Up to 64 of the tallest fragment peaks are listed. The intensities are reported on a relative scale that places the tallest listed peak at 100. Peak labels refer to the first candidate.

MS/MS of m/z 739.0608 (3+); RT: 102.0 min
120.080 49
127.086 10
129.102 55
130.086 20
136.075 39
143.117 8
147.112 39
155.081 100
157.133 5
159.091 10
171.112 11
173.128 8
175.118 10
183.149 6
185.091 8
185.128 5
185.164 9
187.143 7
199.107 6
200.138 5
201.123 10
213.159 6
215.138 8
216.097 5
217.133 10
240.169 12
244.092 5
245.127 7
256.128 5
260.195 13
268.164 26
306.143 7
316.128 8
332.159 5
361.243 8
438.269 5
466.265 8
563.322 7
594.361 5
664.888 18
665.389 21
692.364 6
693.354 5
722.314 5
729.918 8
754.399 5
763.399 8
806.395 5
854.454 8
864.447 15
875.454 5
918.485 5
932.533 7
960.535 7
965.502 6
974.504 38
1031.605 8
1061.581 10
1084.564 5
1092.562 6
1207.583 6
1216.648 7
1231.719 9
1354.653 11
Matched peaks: y1 (147.112) | y2 (260.195) | y3 (361.243) | y5 (563.322) | y6 (692.364) | y7 (763.399) | y8 (864.447) | y10 (1092.562) | y11 (1207.583) | y12 (1354.653) | y16^2+ (875.454) | y18^2+ (974.504) | b2 (155.081) | b3 (268.164) | b5 (466.265) | y1-H2O (129.102) | y1-NH3 (130.086) | y18-H2O^2+ (965.502) | a2 (127.086) | a3 (240.169) | a5 (438.269) | internal GI-CO (143.117) | internal GI (171.112) | internal VT-CO (173.128) | internal TL-CO (187.143) | internal PT (199.107) | internal VT (201.123) | internal TL (215.138) | internal PTG (256.128) | internal PTGPIK (594.361) | Imm-F (120.080)
Leading candidate: PGIPTGPIKFDEVTAEAMTLK
P(correct): 0.99
Monoisotopic mass: 2214.1606 Da
Precursor mass error: -0.0 ppm
Explained intensity: 65%
Backbone bonds with an ion: 13 of 20
From protein: Titin (Ttn, A2ASS6)
Organism: Mus musculus
Order not shown by the fragments: P1-G2, P4-T5, G6-K9, E12-V13, A17-M18

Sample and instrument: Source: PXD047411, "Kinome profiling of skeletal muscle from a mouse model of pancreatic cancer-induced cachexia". organism=Mus musculus. Proteolysis: trypsin. Instrument: Q Exactive HF; fragmentation: HCD.